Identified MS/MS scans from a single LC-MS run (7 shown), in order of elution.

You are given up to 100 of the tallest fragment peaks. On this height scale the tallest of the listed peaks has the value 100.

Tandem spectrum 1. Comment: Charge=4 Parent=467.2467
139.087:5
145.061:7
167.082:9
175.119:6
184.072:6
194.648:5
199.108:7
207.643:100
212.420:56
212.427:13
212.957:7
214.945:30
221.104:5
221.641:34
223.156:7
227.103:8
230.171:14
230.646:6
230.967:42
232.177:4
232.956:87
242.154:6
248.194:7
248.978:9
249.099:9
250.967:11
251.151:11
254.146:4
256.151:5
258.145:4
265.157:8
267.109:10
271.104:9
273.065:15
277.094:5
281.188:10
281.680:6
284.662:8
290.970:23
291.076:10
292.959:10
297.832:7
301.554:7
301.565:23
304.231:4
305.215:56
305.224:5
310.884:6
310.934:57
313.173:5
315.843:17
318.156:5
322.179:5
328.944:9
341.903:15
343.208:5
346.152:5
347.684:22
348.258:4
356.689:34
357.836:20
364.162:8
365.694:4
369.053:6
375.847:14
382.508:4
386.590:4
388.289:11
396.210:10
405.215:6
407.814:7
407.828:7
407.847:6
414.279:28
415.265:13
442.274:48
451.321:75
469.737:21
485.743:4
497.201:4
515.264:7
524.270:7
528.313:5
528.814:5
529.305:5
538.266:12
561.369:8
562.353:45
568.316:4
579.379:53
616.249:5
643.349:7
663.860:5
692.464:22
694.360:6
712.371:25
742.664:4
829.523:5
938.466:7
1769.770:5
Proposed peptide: [+304.2071]-HSGGS[+79.9663]PEHLQK[+304.2071] isolated at M+1
Match confidence: secure
Other possibilities: none
Identified fragments: b1++ 221.64 | b2-H2O++ 256.15 | b2++ 265.16 | y2-NH3++ 281.68 | b3-H2O++ 284.66 | whole tag 305.22 | b4-H2O++ 313.17 | b4++ 322.18 | internal-PEH-H2O 346.15 | b5-H3PO4++ 356.69 | internal-PEH 364.16 | b6-H3PO4++ 405.22 | a1 414.28 | y4++ 415.27 | b1 442.27 | y1 451.32 | b7-H3PO4++ 469.74 | y6++ 528.31 | y6++ isotope 528.81 | b2 529.31 | b8-H3PO4++ 538.27 | y2-H2O 561.37 | y2-NH3 562.35 | b3-H2O 568.32 | y2 579.38 | b4 643.35 | y3 692.46 | b5-H3PO4 712.37 | y4 829.52 | b7-H3PO4 938.47

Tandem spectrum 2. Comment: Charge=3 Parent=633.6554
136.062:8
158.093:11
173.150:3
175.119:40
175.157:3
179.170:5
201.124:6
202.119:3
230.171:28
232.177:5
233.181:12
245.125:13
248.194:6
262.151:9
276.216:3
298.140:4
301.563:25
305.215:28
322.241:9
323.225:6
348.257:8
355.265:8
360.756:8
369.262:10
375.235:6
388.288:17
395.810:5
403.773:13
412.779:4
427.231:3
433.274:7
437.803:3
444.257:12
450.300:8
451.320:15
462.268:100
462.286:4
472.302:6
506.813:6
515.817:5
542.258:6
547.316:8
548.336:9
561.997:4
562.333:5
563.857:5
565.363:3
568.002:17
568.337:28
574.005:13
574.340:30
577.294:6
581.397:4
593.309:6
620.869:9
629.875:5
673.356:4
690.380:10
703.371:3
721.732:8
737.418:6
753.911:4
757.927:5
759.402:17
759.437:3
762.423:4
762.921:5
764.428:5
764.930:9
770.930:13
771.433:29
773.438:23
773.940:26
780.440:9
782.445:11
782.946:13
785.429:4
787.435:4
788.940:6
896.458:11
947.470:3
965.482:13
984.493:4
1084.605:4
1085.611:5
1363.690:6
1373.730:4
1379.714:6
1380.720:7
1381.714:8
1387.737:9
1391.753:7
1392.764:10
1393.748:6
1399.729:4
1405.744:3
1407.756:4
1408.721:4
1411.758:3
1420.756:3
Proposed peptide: [+304.2071]-K[+304.2071]S[+79.9663]HS[+79.9663]LDSLSR isolated at M+1
Match confidence: probable
Other possibilities: none
Identified fragments: y1-NH3 158.09 | y1 175.12 | y2-NH3 245.13 | y2 262.15 | whole tag 305.22 | b1++ 369.26 | y3 375.24 | b2-H3PO4++ 403.77 | y4-H2O 444.26 | y4 462.27 | b3-H3PO4++ 472.30 | y5 577.29 | y6-NH3 673.36 | y6 690.38 | y7-H3PO4 759.40 | y8-H3PO4 896.46

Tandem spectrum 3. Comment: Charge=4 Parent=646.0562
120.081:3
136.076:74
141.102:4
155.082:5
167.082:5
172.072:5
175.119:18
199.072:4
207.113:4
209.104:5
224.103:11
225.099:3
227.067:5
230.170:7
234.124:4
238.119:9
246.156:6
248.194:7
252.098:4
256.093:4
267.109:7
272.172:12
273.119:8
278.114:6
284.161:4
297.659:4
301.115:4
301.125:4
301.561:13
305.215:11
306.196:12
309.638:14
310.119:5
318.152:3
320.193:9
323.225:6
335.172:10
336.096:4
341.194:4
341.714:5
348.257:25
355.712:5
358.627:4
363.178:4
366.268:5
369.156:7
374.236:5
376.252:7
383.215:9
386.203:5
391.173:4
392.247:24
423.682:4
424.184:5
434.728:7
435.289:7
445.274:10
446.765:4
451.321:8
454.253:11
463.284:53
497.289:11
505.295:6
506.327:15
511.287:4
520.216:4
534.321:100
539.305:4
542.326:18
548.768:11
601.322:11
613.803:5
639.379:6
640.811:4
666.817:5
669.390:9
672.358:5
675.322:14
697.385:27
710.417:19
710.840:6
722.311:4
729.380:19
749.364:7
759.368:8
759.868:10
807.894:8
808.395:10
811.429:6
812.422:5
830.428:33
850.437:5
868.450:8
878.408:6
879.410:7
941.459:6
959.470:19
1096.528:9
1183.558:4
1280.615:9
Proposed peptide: [+304.2071]-SAAYNGPPAS[+79.9663]PSHETGAFAHAR isolated at M+1
Match confidence: secure
Other possibilities: none
Identified fragments: immonium F 120.08 | immonium Y 136.08 | internal-GP 155.08 | internal-NG 172.07 | y1 175.12 | internal-AH 209.10 | internal-SH 225.10 | y2 246.16 | internal-HE 267.11 | internal-YN 278.11 | whole tag 305.22 | internal-PAS[+79.9663] 336.10 | y3 383.22 | b1 392.25 | a2 435.29 | b2-H2O 445.27 | y4 454.25 | b2 463.28 | a3 506.33 | b3 534.32 | y10++ 548.77 | y5 601.32 | y12++ 640.81 | a4 669.39 | y6 672.36 | y13-H3PO4++ 675.32 | b4 697.39 | y14-H3PO4++ 710.84 | y7 729.38 | y15-H3PO4++ 759.37 | y15-H3PO4++ isotope 759.87 | y16-H3PO4++ 807.89 | y16-H3PO4++ isotope 808.40 | b5 811.43 | y8-H2O 812.42 | y8 830.43 | b6-H2O 850.44 | b6 868.45 | y9-H2O 941.46 | y9 959.47 | y10 1096.53 | y11 1183.56 | y12 1280.62

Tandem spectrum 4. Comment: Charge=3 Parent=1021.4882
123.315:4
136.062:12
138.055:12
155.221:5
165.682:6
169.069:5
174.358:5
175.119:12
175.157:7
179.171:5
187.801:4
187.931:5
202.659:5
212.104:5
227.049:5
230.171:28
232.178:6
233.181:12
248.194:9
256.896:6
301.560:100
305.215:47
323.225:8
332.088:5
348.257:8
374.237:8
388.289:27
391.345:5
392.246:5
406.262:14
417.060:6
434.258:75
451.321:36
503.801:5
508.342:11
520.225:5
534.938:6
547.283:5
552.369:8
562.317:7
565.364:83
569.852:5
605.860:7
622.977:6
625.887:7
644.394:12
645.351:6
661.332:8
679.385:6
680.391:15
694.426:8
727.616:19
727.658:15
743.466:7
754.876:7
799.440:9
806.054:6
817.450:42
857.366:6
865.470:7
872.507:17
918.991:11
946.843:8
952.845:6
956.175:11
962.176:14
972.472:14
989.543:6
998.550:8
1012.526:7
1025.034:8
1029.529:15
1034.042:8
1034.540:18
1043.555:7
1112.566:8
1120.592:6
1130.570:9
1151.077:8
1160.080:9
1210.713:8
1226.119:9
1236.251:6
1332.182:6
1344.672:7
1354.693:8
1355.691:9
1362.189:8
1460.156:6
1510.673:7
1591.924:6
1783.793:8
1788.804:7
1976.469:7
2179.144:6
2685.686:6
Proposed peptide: [+304.2071]-EPIVEVRT[+79.9663]EEERT[+79.9663]PN[+0.9840]HDGGK[+304.2071] isolated at M+1
Match confidence: probable
Other possibilities: none
Identified fragments: whole tag 305.22 | a1 406.26 | b1 434.26 | y1 451.32 | y2 508.34 | y3 565.36 | b8-H3PO4++ 605.86 | b3 644.39 | y4 680.39 | internal-PIVEVR 694.43 | b4 743.47 | y5-H2O 799.44 | y5 817.45 | b5 872.51 | y7 1029.53 | y8-H3PO4 1112.57 | b8-H3PO4 1210.71

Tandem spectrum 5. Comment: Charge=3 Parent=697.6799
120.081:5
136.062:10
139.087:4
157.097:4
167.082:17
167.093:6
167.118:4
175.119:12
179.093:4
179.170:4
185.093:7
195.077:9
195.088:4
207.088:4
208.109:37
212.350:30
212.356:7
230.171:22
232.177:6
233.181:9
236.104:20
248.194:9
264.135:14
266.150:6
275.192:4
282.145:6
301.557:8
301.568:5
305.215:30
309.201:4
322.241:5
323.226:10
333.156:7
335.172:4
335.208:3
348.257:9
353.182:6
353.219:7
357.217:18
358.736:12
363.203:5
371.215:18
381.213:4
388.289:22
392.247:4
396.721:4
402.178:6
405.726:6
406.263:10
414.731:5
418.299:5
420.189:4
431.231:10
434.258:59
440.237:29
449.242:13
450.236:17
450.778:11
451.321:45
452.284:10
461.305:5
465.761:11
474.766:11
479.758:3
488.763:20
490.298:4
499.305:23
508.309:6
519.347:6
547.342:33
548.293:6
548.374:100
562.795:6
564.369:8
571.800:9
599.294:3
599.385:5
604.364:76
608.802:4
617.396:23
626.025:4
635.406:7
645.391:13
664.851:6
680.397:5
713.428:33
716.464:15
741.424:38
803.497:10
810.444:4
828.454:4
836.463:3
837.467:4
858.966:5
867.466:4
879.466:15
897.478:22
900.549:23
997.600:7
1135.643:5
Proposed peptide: [+304.2071]-EIGHSS[+79.9663]PPSVS[+79.9663]PK[+304.2071] isolated at M+1
Match confidence: secure
Other possibilities: none
Identified fragments: internal-PS-CO 157.10 | internal-PS-H2O 167.08 | internal-GH-CO 167.09 | internal-PS 185.09 | internal-GH 195.09 | internal-PPS-H2O 264.14 | internal-PPS 282.15 | whole tag 305.22 | y3-H3PO4++ 309.20 | y4-H3PO4++ 358.74 | b4++ 371.22 | internal-PPSV 381.21 | b5-H2O++ 405.73 | a1 406.26 | b5++ 414.73 | b1 434.26 | b6-H3PO4++ 449.24 | y6-H3PO4++ 450.78 | y1 451.32 | y7-H3PO4++ 499.31 | a2 519.35 | b2 547.34 | y7++ 548.29 | y2 548.37 | b3 604.36 | y3-H3PO4 617.40 | a4 713.43 | y4-H3PO4 716.46 | b4 741.42 | y5-H3PO4 803.50 | b5-H2O 810.44 | b5 828.45 | b6-H3PO4 897.48 | y6-H3PO4 900.55 | y7-H3PO4 997.60

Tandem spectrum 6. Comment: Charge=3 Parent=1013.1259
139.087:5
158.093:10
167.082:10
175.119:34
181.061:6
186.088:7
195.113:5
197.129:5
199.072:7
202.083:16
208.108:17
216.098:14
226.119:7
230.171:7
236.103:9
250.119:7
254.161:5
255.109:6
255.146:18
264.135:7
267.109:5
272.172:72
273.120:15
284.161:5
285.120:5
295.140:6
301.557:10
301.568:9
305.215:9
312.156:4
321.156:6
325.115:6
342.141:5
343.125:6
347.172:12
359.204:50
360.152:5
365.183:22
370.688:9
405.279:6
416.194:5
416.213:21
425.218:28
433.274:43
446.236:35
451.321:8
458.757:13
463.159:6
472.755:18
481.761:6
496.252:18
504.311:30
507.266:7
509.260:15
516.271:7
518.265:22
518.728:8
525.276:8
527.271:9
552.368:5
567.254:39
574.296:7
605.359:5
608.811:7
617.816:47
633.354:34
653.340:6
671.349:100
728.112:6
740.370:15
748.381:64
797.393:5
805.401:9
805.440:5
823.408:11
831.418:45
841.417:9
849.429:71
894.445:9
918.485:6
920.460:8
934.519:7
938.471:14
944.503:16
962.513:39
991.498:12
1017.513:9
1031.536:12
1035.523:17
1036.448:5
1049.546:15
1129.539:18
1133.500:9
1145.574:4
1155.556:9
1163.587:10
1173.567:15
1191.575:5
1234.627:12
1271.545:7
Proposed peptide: [+304.2071]-QAEDTISNASSQLSS[+79.9663]PPTS[+79.9663]PQSSPR isolated at M+1
Match confidence: probable
Other possibilities: [+304.2071]-QAEDTISNASSQLS[+79.9663]SPPTS[+79.9663]PQSSPR isolated at M+1, outside chance
Same sequence; the site is what is uncertain.
Identified fragments (top candidate): y1-NH3 158.09 | y1 175.12 | internal-NA 186.09 | internal-PP 195.11 | internal-SN 202.08 | internal-SQ 216.10 | internal-PQ 226.12 | y2-H2O 254.16 | internal-SNA-H2O 255.11 | y2-NH3 255.15 | y2 272.17 | internal-SNA 273.12 | whole tag 305.22 | y3 359.20 | internal-SNAS 360.15 | y7-H3PO4++ 370.69 | a1 405.28 | internal-TISN 416.21 | b1 433.27 | y4 446.24 | internal-S[+79.9663]PPT 463.16 | b2 504.31 | y10-H3PO4++ 518.27 | y9++ 518.73 | y10++ 567.25 | y5 574.30 | a3 605.36 | b3 633.35 | y6-H2O 653.34 | y6 671.35 | y7-H3PO4 740.37 | b4 748.38 | b5-H2O 831.42 | y8-H3PO4 841.42 | b5 849.43 | a6 934.52 | y9-H3PO4 938.47 | b6-H2O 944.50 | b6 962.51 | b7-H2O 1031.54 | y10-H3PO4 1035.52 | y9 1036.45 | b7 1049.55 | y10 1133.50 | b8-H2O 1145.57 | b8 1163.59 | b9 1234.63

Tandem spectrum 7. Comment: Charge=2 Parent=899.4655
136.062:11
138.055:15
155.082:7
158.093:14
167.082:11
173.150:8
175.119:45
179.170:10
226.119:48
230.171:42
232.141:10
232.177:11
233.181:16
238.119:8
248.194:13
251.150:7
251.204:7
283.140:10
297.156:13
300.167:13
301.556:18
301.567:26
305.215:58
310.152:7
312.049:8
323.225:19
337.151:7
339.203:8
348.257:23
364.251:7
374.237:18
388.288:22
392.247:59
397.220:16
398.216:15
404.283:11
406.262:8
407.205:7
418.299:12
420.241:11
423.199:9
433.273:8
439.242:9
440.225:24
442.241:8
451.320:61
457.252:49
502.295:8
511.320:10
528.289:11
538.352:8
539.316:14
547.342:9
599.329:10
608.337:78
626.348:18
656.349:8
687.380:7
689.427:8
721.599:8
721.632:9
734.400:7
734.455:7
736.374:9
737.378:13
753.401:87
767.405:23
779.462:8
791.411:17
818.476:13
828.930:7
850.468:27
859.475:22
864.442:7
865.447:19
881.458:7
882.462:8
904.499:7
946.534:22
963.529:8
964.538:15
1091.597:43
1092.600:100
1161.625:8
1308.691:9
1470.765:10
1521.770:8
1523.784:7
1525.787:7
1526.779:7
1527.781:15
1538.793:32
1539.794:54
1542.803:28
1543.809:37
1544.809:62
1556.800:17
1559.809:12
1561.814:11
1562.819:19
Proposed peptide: [+304.2071]-SFS[+79.9663]PLQPGAAPQGR isolated at M+1
Match confidence: probable
Other possibilities: none
Identified fragments: y1-NH3 158.09 | y1 175.12 | internal-PGA 226.12 | y2 232.14 | internal-QPG 283.14 | internal-APQ 297.16 | whole tag 305.22 | internal-PLQ 339.20 | a1 364.25 | b1 392.25 | y4-H2O 439.24 | y4-NH3 440.23 | y4 457.25 | a2 511.32 | y5 528.29 | b2 539.32 | y6 599.33 | b3-H3PO4 608.34 | y7 656.35 | y8-NH3 736.37 | y8-NH3 isotope 737.38 | y8 753.40 | b5-H3PO4 818.48 | y9-NH3 864.44 | y9-NH3 isotope 865.45 | y9 881.46 | y9 isotope 882.46 | b6-H3PO4 946.53 | y11 1091.60 | y11 isotope 1092.60

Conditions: Species sampled: Mus musculus. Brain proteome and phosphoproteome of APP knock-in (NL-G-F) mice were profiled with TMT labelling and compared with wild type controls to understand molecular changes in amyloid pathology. Brains lysed, digested, labeled with 16 TMT tags and pooled; basic pH RP fractionation, 95% phosphopeptide enrichment and 5% whole proteome; nano-LC 2.5 h (proteome) or 4 h (phospho) gradient on Q Exactive HF. Experimental condition: material: brain. Proteolysis was carried out with trypsin. Spectra were recorded on Q Exactive HF using HCD fragmentation.